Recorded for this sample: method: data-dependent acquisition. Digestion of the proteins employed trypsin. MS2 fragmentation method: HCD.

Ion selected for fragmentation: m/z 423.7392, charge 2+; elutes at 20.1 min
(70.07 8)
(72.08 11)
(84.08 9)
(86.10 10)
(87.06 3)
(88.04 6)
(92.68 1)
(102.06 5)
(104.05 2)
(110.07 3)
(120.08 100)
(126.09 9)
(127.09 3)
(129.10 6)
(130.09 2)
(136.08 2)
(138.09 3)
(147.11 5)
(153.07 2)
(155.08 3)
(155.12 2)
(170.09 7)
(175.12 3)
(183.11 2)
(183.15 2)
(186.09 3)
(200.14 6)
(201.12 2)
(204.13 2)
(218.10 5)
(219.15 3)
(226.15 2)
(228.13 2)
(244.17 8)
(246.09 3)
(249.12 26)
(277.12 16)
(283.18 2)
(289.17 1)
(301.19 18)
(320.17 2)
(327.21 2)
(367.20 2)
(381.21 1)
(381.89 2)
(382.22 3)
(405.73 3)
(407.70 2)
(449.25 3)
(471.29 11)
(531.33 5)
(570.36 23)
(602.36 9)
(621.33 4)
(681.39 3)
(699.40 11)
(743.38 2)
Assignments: 147.11 y1; 244.17 y2; 301.19 y3; 471.29 y4; 570.36 y5; 699.40 y6; 277.12 b2; 129.10 y1-H2O; 130.09 y1-NH3; 226.15 y2-H2O; 283.18 y3-H2O; 681.39 y6-H2O; 249.12 a2; 127.09 internal GP-CO; 155.08 internal GP; 200.14 internal K(ac)G-CO; 228.13 internal K(ac)G; 327.21 internal VK(ac)G; 70.07 immonium P; 72.08 immonium V; 84.08 immonium K-NH3; 102.06 immonium E; 120.08 immonium F; 126.09 immonium K(ac)-NH3
First choice: FEVK(ac)GPK 0.90
Mods: acetylation on K4
Chemical formula: C40H63N9O11
Explained intensity: 73%
Bond coverage: 6 of 6
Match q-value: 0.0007
Observed mass: 845.464 Da
Order not shown by the fragments: none